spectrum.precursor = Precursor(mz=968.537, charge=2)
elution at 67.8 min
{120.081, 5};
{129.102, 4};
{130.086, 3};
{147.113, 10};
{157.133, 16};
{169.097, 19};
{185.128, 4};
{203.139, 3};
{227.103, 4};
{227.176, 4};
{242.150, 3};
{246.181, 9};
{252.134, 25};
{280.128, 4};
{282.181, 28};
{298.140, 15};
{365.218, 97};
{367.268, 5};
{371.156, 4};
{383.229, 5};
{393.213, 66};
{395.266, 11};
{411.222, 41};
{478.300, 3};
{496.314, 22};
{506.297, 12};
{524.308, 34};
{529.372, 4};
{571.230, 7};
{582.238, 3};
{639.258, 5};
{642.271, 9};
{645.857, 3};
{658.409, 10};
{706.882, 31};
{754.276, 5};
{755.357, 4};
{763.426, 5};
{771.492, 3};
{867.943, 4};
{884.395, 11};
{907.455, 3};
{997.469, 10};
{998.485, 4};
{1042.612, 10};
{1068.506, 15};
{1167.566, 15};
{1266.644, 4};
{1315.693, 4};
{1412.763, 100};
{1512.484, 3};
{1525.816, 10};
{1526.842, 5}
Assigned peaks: 147.113 = y1 +K, 246.181 = y2 +V, 529.372 = y5 +LAV, 658.409 = y6 +E, 771.492 = y7 +I, 1042.612 = y10 +AEA, 1412.763 = y14, 706.882 = y14++, 763.426 = y15++ +L, 227.103 = b2 +EP, 298.140 = b3 +A, 411.222 = b4 +L, 524.308 = b5 +L, 129.102 = y1-H2O, 130.086 = y1-NH3, 280.128 = b3-H2O, 393.213 = b4-H2O, 506.297 = b5-H2O, 383.229 = a4, 496.314 = a5, 157.133 = AL-CO internal, 169.097 = PA internal, 185.128 = AL internal, 227.176 = LL internal, 282.181 = PAL internal, 371.156 = PGSE internal, 395.266 = PALL internal
Suggested sequence: EPALLPGSEAEAIELAVVK [high, 99%]
Mods: none; Elemental formula: C87H146N20O29; Calculated monoisotopic mass: 1935.0565 Da; Matched intensity: 64%; Bond coverage: 10 of 18; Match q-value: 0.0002; Precursor neutral mass: 1935.059 Da; Stretches of unproven order: E1-P2, P6-E9, A10-A12, L15-V17

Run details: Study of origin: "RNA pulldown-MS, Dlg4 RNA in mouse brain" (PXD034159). Sample organism: Mus musculus. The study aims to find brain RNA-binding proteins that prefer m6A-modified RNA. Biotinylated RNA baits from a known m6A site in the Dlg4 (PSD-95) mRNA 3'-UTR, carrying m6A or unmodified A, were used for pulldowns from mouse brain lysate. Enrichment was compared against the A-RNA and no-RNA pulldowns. Sample conditions: material: brain lysate; extract: RNA pulldown eluate (biotin elution). Proteins were cut into peptides with trypsin. MS/MS acquired on Q Exactive HF.